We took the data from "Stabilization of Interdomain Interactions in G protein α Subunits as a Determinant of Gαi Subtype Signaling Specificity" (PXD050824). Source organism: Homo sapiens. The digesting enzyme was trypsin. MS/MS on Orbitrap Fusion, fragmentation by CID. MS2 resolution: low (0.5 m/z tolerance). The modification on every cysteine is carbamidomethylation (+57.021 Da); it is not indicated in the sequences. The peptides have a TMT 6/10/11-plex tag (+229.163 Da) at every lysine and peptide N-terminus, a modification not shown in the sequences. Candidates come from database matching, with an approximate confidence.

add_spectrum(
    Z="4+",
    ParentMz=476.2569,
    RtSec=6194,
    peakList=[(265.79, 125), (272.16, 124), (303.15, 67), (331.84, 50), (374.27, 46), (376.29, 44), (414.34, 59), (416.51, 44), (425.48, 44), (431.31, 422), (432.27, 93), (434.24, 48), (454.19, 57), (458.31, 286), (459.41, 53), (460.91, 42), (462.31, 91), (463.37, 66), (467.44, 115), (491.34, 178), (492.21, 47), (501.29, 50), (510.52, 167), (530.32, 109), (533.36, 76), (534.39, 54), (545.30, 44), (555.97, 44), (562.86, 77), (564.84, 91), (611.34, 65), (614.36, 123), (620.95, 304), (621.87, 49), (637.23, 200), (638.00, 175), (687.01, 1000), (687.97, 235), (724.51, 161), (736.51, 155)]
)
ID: GFVEPDHYVVVGAQR [confident]
Modified residues: only the fixed ones
Chemical formula: C84[13C]4H133N22[15N]O24
Theoretical neutral mass: 1900.9998 Da
Mass error: -0.7 ppm
Bonds covered: 8 of 14
From protein: Transferrin receptor protein 1 (TFRC, P02786)
Order not fixed by the main ion series: G1-F2, P5-V9, Q14-R15
Annotated peaks:
m/z 265.79: y5++
m/z 303.15: y2+
m/z 374.27: y3+
m/z 431.31: y4+
m/z 432.27: y4+ isotope
m/z 434.24: b2+
m/z 530.32: y5+
m/z 533.36: b3+
m/z 611.34: y6-H2O+
m/z 620.95: y11++
m/z 637.23: b9++
m/z 687.01: b10++
m/z 736.51: b11++